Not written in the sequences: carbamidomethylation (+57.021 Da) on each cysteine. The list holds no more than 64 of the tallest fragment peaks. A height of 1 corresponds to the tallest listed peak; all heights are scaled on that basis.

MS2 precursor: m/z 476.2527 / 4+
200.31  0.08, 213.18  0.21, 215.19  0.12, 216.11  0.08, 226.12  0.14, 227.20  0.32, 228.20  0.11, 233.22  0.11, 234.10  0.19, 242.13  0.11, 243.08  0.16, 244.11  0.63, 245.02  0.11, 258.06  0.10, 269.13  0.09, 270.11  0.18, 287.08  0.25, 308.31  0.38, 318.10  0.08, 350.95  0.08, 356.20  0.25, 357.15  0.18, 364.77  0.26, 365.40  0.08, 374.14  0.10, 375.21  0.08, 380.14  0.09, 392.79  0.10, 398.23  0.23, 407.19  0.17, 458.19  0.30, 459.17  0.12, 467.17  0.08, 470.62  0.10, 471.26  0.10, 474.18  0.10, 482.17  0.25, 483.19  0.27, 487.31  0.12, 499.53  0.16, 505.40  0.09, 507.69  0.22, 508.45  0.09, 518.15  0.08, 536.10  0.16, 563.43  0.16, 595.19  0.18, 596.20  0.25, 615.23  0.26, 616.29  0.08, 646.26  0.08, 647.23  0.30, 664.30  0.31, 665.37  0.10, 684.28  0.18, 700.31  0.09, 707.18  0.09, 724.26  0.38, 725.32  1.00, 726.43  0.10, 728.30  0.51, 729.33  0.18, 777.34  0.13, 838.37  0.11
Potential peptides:
#1 HVHIQLPDGQIQEYPK (prob. 99%)
Modifications: none | Formula: C86H132N24O25 | Precursor mass error: +1.1 ppm | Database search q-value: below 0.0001 | Protein match: Threonine--tRNA ligase 2 (thrZ, P18256) | Location: 4-19 | Organism: Bacillus subtilis | Measured neutral mass: 1900.982 Da
Peak identities:
mz,ion
244.11,y2
407.19,y3
536.10,y4
664.30,y5
777.34,y6
374.14,b3
487.31,b4
615.23,b5
308.31,b5^2
728.30,b6
364.77,b6^2
470.62,b8^2
563.43,b10^2
226.12,y2-H2O
646.26,y5-H2O
499.53,b9^2 or b13^3
616.29,b5 13C
665.37,y5 13C
729.33,b6 13C

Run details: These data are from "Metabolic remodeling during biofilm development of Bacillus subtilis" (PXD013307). This sample is of Bacillus subtilis subsp. subtilis NCIB 3610 = ATCC 6051 = DSM 10 origin. The sample: strain: NCIB 3610; material: pellicle biofilm cells; time: 32 h. Peptides were produced with trypsin as the protease. Fragmentation used: HCD. Low-resolution MS/MS; allow 0.5 m/z on fragment masses.